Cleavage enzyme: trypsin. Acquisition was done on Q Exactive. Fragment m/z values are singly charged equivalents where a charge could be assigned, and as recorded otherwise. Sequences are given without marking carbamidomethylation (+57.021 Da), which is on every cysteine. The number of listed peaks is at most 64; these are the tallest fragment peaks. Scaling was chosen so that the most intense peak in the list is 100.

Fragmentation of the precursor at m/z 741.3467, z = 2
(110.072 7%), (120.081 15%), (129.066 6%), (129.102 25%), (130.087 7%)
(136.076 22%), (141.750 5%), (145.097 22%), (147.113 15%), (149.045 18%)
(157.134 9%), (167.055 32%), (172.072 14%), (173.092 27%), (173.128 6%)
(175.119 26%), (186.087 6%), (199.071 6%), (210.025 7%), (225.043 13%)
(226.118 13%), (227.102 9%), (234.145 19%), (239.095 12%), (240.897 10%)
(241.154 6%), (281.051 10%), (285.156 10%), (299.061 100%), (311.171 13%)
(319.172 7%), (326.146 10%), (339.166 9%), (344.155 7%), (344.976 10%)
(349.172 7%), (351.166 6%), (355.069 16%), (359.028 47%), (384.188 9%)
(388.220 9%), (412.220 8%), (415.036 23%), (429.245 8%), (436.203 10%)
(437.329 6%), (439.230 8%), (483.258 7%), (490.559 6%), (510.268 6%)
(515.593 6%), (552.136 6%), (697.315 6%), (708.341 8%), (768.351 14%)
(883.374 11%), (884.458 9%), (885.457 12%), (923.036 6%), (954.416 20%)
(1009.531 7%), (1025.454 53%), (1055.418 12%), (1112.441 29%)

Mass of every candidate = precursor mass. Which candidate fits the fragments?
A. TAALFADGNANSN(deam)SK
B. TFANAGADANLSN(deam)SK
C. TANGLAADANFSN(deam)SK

TANGLAADANFSN(deam)SK (C).

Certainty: 0.99
Peak identities:
F immonium	120.081
y1-H2O	129.102
y1-NH3	130.087
a2	145.097
y1	147.113
b2	173.092
y2	234.145
internal NGL	285.156
b4-H2O	326.146
b4	344.155
y3	349.172
y4	436.203
b5-H2O	439.230
b6-H2O	510.268
y6	697.315
y7	768.351
y8	883.374
y9	954.416
y10	1025.454